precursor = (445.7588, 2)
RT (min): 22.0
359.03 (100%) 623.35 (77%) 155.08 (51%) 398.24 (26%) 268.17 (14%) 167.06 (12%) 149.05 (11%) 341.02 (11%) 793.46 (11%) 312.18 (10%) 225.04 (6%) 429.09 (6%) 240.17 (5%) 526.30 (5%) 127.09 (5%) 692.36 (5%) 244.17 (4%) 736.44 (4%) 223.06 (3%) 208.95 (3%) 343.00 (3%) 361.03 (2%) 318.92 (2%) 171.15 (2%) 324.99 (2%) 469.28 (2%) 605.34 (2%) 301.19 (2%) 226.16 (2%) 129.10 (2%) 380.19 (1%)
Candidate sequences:
  PGLPGAPGPK [firm, 99%]
Modified residues: none
Molecular formula: C41H67N11O11
Monoisotopic mass: 889.5022 Da
Precursor mass error: +1.0 ppm
Intensity explained: 56%
Bonds covered: 8 of 9
Observed mass: 889.503 Da
Order not shown by the fragments: P9-K10
Ions assigned: 127.09: a2, 129.10: y1-H2O, 155.08: b2, 226.16: y2-H2O, 240.17: a3, 244.17: y2, 268.17: b3, 301.19: y3, 312.18: y7²⁺, 380.19: internal PGAPG, 398.24: y4, 469.28: y5, 526.30: y6, 623.35: y7, 736.44: y8, 793.46: y9

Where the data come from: The biological source of the sample is Homo sapiens. The technique used to fragment the peptides was HCD.